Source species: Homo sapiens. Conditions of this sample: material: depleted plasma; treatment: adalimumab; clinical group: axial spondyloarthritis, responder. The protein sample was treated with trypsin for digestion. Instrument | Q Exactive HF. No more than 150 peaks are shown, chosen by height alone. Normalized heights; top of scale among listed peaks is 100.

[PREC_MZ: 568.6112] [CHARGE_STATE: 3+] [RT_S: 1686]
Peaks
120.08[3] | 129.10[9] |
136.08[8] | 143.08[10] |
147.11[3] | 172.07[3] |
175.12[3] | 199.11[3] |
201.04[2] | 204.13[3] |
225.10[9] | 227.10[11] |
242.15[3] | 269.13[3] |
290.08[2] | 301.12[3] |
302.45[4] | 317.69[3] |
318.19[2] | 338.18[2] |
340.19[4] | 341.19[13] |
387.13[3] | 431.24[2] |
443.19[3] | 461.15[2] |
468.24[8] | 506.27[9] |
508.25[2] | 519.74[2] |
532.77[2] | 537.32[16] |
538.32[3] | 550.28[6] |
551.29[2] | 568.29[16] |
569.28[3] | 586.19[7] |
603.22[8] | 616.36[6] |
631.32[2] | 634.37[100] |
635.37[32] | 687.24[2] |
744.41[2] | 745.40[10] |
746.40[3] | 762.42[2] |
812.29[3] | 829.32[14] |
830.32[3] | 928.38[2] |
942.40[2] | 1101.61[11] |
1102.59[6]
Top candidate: AAGNEC(cam)PELQPPVHGK
How sure: very strong, 99%
PTMs: carbamidomethylation on C6
Elemental formula: C72H114N22O24S
Theoretical neutral mass: 1702.8097 Da
Bonds covered: 10 of 15
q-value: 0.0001
From protein: Mannan-binding lectin serine protease 1 (MASP1, P48740)
Protein positions: 296-311
Species: Homo sapiens
Residues whose order the peaks leave open: G3-E5, P7-E8, P12-V13
Matched peaks: y1-18 (129.10), b2 (143.08), y1 (147.11), internal-GN (172.07), internal-PE-28 (199.11), y2 (204.13), internal-PE (227.10), internal-LQ (242.15), internal-EC(cam) (290.08), internal-GNE (301.12), y6^2+ (317.69), y6^2+ 13C (318.19), internal-PEL (340.19), y3 (341.19), internal-EC(cam)P (387.13), internal-PPVH (431.24), b5 (443.19), internal-GNEC(cam) (461.15), internal-PELQ (468.24), y5 (537.32), y5 13C (538.32), b6-17 (586.19), b6 (603.22), y11^2+ (631.32), y6 (634.37), y6 13C (635.37), y7-17 (745.40), y7-17 13C (746.40), y7 (762.42), b8-17 (812.29), b8 (829.32), b8 13C (830.32), b9 (942.40), y10 (1101.61)